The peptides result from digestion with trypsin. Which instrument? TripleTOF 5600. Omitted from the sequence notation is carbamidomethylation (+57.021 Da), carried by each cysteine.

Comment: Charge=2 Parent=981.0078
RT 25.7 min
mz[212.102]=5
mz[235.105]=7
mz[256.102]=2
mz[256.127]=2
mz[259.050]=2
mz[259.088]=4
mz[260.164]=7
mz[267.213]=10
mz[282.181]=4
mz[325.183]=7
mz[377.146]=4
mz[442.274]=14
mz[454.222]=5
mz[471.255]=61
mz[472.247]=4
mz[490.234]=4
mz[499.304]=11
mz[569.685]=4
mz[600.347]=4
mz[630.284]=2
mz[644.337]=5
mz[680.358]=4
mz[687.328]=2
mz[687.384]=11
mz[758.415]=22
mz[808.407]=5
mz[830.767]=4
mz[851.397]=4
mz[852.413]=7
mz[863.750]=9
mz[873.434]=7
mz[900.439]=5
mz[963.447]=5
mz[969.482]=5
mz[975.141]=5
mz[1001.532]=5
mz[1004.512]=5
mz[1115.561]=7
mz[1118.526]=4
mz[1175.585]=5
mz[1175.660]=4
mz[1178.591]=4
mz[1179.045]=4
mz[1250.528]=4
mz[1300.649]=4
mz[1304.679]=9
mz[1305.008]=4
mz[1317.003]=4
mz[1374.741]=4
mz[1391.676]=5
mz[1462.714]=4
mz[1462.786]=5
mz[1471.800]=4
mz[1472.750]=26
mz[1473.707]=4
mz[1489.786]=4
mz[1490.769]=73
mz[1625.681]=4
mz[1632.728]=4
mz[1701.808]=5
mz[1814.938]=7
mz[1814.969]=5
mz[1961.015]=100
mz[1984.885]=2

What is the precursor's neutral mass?
Neutral mass: 1960.001 Da; formula: (m/z − 1.00728) × 2.

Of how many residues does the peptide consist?
Its length is 17 residues.

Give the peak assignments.
y2 +LQ: 260.164
y4 +PN: 471.255
y12: 1374.741
y13 +P: 1471.800
b3 +DFN: 377.146
b4 +L: 490.234
b7 +PQH: 852.413
b10 +PLI: 1175.585
b11 +E: 1304.679
b12 +S: 1391.676
b13 +V: 1490.769
b15 +PN: 1701.808
b16 +L: 1814.938
y4-NH3: 454.222
b11-NH3++: 644.337
b12-H2O++: 687.328
b13-H2O: 1472.750
b13-NH3: 1473.707
a2: 235.105
a13: 1462.786
prec: 1961.015
internal-PN: 212.102
internal-NLP: 325.183

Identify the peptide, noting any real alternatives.
DFNLPQHPLIESVPNLQ
Conf.: 99%

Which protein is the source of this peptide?
Small ribosomal subunit protein eS10y (RPS10B, Q9FFS8), residues 26 to 42.

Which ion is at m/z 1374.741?
mz=1374.741; ion=y12; description=the last 12 residues (QHPLIESVPNLQ), charge 1+

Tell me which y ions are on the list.
y2, y4, y12 and y13.

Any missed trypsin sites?
Count: 0.